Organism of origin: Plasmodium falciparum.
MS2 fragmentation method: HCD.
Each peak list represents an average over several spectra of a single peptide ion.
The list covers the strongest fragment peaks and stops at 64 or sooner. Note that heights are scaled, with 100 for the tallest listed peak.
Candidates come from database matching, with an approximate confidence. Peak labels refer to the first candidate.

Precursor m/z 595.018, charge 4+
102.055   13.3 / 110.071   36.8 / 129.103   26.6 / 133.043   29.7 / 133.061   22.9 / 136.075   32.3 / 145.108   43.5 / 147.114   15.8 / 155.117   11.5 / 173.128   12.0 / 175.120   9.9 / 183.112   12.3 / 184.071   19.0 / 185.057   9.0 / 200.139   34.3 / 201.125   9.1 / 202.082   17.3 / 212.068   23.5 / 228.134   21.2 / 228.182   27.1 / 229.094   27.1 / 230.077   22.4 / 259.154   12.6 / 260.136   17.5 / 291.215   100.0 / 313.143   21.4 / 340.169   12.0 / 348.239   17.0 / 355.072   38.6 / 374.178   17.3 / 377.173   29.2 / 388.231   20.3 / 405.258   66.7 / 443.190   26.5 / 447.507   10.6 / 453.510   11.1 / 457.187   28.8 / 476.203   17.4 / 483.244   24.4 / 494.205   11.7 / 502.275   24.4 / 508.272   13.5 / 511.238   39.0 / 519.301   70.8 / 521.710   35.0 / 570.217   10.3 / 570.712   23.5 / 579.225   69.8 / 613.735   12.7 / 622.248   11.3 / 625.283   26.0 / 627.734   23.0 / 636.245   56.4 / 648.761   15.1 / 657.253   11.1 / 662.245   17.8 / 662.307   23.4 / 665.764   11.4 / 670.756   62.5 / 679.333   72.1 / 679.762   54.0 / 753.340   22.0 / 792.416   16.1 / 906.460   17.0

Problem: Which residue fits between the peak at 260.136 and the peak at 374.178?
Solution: Difference 114.042, in line with asparagine (N) (residue mass 114.043).

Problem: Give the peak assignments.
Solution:
| m/z | ion |
|---|---|
| 291.215 | y1 |
| 679.333 | y4 |
| 519.301 | y3 |
| 579.225 | b8++ |
| 405.258 | y2 |
| 670.756 | b10-H2O++ |
| 636.245 | b9++ |
| 679.762 | b10++ |
| 145.108 | intact tag |
| 511.238 | b3 |
| 110.071 | imm. H |
| 521.710 | b7++ |
| 200.139 | int IN-CO |
| 133.043 | imm. C(cam) |
| 377.173 | b5++ |
| 457.187 | b6++ |
| 229.094 | int NN |
| 625.283 | b4 |
| 502.275 | y3-NH3 |
| 483.244 | a3 |
| 570.712 | b8-NH3++ |
| 662.307 | y4-NH3 |
| 627.734 | b9-NH3++ |
| 230.077 | int DN |
| 753.340 | b5 |
| 313.143 | b4++ |
| 228.134 | int IN |
| 388.231 | y2-NH3 |
| 184.071 | int NS-H2O |
| 260.136 | b1 |
| 202.082 | int NS |
| 374.178 | b2 |
| 906.460 | y6 |
| 792.416 | y5 |
| 102.055 | imm. E |
| 183.112 | int SI-H2O |
| 173.128 | int SI-CO |
| 340.169 | y4++ |
| 494.205 | int NHNQ |
| 570.217 | b8-H2O++ |
| 201.125 | int SI |

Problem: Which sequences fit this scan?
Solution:
1. (itraq4)-DNHNQC(cam)EDNSINIC(cam)NNK(itraq4) - near certain

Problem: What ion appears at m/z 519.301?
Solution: m/z 519.301 is assigned as y3, that is, the last 3 residues (NNK), charge 1+.

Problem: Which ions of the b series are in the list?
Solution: b1, b2, b3, b4, b5, b6, b7, b8, b9 and b10.